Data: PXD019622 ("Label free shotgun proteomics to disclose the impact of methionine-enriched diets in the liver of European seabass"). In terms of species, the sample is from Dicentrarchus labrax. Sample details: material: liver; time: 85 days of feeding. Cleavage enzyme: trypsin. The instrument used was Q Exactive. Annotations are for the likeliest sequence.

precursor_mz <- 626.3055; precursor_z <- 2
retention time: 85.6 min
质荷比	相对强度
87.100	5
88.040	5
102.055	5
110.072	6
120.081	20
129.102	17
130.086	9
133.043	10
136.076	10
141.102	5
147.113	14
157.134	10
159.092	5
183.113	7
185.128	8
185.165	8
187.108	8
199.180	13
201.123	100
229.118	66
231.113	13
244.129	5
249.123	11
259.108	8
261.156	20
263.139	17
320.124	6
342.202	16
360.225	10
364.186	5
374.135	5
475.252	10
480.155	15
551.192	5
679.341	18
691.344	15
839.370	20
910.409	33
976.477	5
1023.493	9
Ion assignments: y1 147.113, y2 261.156, y3 360.225, y4 475.252, y6 679.341, y7 839.370, y8 910.409, y9 1023.493, b2 229.118, b3 342.202, y1-H2O 129.102, y1-NH3 130.086, y2-NH3 244.129, a1 88.040, a2 201.123, internal-IA-CO 157.134, internal-IA 185.128, internal-GFD 320.124, internal-C[Carbamidomethyl]GFD 480.155, Imm-F 120.081, Imm-C(cam) 133.043
Proposed sequence: DIIAC[Carbamidomethyl]GFDVNK
Posterior probability: 99%
Lower-ranked matches: none close
Modifications: carbamidomethylation on C5; Precursor error: -0.1 ppm; Share of listed intensity explained: 73%; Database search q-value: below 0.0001; Species: Dicentrarchus labrax; Observed mass: 1250.596 Da; Order not shown by the fragments: D1-I2, G6-F7